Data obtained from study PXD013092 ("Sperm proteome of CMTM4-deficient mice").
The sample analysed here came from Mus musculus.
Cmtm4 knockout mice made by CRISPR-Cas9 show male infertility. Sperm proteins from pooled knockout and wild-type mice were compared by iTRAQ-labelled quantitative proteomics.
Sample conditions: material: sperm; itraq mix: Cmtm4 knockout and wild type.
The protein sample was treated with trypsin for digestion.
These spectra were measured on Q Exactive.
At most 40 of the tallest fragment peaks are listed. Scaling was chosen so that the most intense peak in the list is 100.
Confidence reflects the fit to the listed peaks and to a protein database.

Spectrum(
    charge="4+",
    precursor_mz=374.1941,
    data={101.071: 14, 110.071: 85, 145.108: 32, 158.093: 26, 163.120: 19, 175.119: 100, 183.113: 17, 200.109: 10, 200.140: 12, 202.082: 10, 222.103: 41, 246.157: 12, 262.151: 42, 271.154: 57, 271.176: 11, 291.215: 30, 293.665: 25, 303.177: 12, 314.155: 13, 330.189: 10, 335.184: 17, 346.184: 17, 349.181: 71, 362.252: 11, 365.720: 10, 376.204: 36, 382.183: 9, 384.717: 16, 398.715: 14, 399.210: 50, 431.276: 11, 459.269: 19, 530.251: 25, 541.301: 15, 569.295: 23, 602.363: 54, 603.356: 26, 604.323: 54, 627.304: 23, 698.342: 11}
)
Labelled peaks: imm. Q = 101.071 | imm. H = 110.071 | cleaved tag = 145.108 | y1-NH3 = 158.093 | y1 = 175.119 | y3(2+) = 200.109 | b1 = 246.157 | y2 = 262.151 | y5(2+) = 314.155 | b4(2+) = 349.181 | y3-NH3 = 382.183 | b5(2+) = 398.715 | y3 = 399.210 | y4 = 530.251 | a3 = 541.301 | b3 = 569.295 | y5 = 627.304 | y6 = 698.342
Leading candidate: [iTRAQ4plex]-TWHQVAPMHSR 99%
Modified residues: an iTRAQ 4-plex tag on the N-terminus; Chemical formula: C63[13C]3H100N21[15N]O16S; Calculated mass: 1492.7479 Da; Share of listed intensity explained: 53%; Source protein: Kelch-like protein 10 (Klhl10, Q9D5V2); Taxon: Mus musculus; Residues the ladder does not order: W2-H3